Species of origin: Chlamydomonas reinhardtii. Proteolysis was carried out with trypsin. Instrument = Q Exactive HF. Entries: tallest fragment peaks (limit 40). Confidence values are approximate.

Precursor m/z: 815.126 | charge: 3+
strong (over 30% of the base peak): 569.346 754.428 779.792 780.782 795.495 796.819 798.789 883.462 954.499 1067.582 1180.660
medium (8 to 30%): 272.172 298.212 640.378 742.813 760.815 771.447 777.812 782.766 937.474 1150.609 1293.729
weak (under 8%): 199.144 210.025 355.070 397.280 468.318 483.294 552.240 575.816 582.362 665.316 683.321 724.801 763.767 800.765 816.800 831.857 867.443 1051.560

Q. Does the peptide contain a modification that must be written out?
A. No modifications to list.

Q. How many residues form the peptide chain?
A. The peptide is 24 residues long.

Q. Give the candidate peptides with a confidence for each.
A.
  VVVVANPANTNALILAENAPSIPR, 0.99

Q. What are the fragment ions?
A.
199.144 b2
272.172 y2
298.212 b3
397.280 b4
468.318 b5
569.346 y5
582.362 b6
640.378 y6
754.428 y7
883.462 y8
937.474 y9-NH3
954.499 y9
1067.582 y10
1150.609 b12
1180.660 y11

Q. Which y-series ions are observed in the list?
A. y2, y5, y6, y7, y8, y9, y10 and y11.